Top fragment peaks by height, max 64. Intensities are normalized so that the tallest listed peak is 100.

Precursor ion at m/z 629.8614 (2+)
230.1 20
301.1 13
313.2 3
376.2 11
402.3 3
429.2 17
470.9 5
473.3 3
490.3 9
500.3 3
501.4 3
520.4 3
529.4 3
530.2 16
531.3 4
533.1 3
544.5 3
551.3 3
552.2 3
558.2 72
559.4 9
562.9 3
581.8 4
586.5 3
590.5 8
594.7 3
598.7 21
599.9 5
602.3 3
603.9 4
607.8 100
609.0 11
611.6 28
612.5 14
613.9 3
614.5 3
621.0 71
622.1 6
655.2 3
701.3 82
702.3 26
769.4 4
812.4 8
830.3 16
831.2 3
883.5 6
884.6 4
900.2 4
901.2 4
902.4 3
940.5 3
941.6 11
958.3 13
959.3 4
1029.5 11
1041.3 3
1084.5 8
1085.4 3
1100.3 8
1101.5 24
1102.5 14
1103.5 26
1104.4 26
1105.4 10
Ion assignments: {"y1 +K[TMT6plex]": 376.2, "y2 +N": 490.3, "y4 +PN": 701.3, "y5 +E": 830.3, "y6 +Q": 958.3, "b1 +[TMT6plex]-A": 301.1, "b2 +Q": 429.2, "b3 +E": 558.2, "b4 +P": 655.2, "b5 +N": 769.4, "b6 +N": 883.5, "y2-NH3": 473.3, "y5-H2O": 812.4, "a3": 530.2, "parent-H2O^2": 621.0, "b3+i": 559.4, "y4+i": 702.3, "y5+i": 831.2, "b6+i": 884.6, "y6+i": 959.3}
First choice: [TMT6plex]-AQEPNNK[TMT6plex], 99%
Mods: a TMT 6/10/11-plex tag on the N-terminus and a TMT 6/10/11-plex tag on K7; Molecular formula: C48[13C]8H93N13[15N]2O17; Theoretical neutral mass: 1257.7083 Da; Precursor mass error: -0.0 ppm; Share of listed intensity explained: 47%; Species: Mus musculus; Neutral mass: 1257.708 Da; Order not fixed by the main ion series: none

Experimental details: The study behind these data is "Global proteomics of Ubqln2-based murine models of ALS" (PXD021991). Species listed for the study: Homo sapiens and Mus musculus. Experimental condition: material: hippocampus; tmt channels: Ubqln2 knockout and wild type littermates mixed; method: TMT10-plex SPS-MS3, Orbitrap Fusion; fraction: 11. Proteolysis was carried out with trypsin. Fragmentation used: CID. MS2 resolution: low (0.5 m/z tolerance).